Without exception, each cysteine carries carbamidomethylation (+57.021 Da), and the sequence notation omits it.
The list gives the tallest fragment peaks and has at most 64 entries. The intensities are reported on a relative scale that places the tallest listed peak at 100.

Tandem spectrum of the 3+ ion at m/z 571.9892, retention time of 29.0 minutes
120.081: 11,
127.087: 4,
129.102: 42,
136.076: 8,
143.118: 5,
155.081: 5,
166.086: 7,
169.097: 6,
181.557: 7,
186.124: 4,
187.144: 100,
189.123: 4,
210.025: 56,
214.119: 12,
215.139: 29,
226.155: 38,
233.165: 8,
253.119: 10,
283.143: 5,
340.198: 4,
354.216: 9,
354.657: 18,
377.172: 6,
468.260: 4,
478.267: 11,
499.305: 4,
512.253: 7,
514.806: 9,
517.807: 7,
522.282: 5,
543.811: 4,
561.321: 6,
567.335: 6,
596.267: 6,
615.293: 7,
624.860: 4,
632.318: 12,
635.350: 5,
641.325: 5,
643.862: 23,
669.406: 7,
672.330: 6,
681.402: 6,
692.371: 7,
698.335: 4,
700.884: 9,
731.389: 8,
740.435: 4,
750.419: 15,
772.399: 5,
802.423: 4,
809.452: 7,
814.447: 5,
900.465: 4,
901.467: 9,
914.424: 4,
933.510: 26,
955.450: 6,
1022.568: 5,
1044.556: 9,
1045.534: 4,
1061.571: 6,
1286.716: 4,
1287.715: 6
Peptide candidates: {"TIVNPKQPKETPKSF": "99%"}
PTMs: none; Calculated mass: 1712.9461 Da; Precursor mass error: -0.2 ppm; Explained intensity: 50%; Protein: Kinesin-like protein KIF1A (KIF1A, Q12756); Species: Homo sapiens; Stretches of unproven order: T1-I2, P5-K6, P8-T11, P12-K13
Matched peaks: 166.086: y1 +F, 253.119: y2 +S, 478.267: y4 +PK, 933.510: y8, 1061.571: y9 +Q, 1286.716: y11 +PK, 643.862: y11²⁺, 700.884: y12²⁺ +N, 750.419: y13²⁺ +V, 215.139: b2 +TI, 522.282: y9-H2O²⁺, 635.350: y11-NH3²⁺, 692.371: y12-NH3²⁺, 187.144: a2, 186.124: int(VN-CO), 214.119: int(VN), 226.155: int(PK), 340.198: int(NPK), 354.216: int(PKQ), 468.260: int(NPKQ), 120.081: Imm-F, 1287.715: y11 13C

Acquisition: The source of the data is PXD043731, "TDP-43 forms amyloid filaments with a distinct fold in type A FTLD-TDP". The sample comes from Homo sapiens. Enzyme used for proteolysis: chymotrypsin. Which instrument and fragmentation? Orbitrap Eclipse and HCD.